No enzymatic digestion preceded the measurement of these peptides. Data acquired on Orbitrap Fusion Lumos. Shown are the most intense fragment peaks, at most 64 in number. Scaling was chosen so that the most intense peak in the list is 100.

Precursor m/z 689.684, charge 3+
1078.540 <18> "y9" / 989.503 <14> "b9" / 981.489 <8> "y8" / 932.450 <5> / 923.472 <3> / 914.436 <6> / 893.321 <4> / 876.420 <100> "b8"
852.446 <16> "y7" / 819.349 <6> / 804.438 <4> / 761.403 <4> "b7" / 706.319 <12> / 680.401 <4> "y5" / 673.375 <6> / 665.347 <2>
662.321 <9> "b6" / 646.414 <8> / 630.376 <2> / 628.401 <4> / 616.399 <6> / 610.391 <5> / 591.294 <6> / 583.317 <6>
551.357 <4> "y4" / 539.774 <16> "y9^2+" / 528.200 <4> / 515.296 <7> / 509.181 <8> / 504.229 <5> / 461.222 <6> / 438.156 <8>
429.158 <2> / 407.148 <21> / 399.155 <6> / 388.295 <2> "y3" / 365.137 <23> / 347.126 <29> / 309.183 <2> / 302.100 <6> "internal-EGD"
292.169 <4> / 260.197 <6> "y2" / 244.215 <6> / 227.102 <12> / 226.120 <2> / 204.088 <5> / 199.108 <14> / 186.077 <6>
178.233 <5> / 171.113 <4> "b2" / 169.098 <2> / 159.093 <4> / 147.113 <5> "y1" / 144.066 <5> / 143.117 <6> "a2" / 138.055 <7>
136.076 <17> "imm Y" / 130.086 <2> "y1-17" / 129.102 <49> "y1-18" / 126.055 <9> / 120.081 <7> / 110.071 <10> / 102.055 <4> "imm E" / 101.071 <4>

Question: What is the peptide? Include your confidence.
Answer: AVDRGYVDIPEGDEYKLK, probability 99%

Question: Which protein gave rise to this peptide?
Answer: Cathepsin L-like protein (A0A6G7S618), residues 225 to 242 (shared; other genes: 1).